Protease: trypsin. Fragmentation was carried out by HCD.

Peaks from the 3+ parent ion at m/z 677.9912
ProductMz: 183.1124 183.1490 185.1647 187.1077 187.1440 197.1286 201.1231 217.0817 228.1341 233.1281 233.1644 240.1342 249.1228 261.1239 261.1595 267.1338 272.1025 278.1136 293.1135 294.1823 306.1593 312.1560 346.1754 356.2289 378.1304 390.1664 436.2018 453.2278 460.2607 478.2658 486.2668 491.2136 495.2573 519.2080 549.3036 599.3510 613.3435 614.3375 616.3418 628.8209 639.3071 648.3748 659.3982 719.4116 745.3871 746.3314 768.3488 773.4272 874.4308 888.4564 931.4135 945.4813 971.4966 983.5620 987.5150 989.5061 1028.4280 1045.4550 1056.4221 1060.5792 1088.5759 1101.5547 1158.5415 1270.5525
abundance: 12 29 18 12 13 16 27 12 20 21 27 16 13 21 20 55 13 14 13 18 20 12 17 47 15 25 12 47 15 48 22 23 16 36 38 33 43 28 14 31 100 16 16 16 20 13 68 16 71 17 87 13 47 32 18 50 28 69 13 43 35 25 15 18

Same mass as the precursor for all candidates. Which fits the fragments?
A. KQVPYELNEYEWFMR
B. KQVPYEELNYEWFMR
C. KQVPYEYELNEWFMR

Which one? B, KQVPYEELNYEWFMR. Count the b and y ions that match: 9 for A, 13 for B and 7 for C.

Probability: 0.99
Matched peaks: 639.3071 = y4 | 931.4135 = y6 | 874.4308 = b7 | 1045.4550 = y7 | 768.3488 = y5 | 356.2289 = b3 | 453.2278 = y3 | 519.2080 = PYEE internal | 1028.4280 = y7-NH3 | 1101.5547 = b9 | 390.1664 = PYE internal | 745.3871 = b6 | 306.1593 = y2 | 987.5150 = b8 | 1270.5525 = y9-NH3 | 240.1342 = b2-NH3 | 1158.5415 = y8 | 616.3418 = b5 | 746.3314 = PYEELN internal | 436.2018 = y3-NH3